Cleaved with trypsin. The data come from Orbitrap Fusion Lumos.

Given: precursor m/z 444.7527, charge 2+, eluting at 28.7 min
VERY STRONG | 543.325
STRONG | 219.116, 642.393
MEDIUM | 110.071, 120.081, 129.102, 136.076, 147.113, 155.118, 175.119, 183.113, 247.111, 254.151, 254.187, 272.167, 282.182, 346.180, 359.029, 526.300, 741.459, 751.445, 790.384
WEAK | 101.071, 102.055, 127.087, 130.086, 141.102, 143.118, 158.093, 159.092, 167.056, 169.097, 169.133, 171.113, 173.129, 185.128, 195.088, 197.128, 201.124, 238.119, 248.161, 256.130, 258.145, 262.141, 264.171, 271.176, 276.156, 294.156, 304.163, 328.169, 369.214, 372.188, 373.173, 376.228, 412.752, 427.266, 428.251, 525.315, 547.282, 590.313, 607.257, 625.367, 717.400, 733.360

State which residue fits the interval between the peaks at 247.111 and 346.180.
The separation is 99.069, consistent with valine (V) at residue mass 99.068.

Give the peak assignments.
y1 +R at 175.119; y5 at 543.325; y5²⁺ at 272.167; y6 +V at 642.393; y7 +V at 741.459; b2 +M[Oxidation]V at 247.111; b3 +V at 346.180; y1-NH3 at 158.093; y2-NH3 at 271.176; y5-H2O at 525.315; y5-NH3 at 526.300; y6-NH3 at 625.367; b2-CH4SO at 183.113; b3-CH4SO at 282.182; b3-H2O at 328.169; a2 at 219.116; parent-CH4SO²⁺ at 412.752; internal-VP-CO at 169.133; internal-AL at 185.128; internal-VP at 197.128; internal-PSA-H2O at 238.119; internal-PSA at 256.130; internal-PSAL at 369.214

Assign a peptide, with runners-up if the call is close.
1. M[Oxidation]VVPSALR [0.99]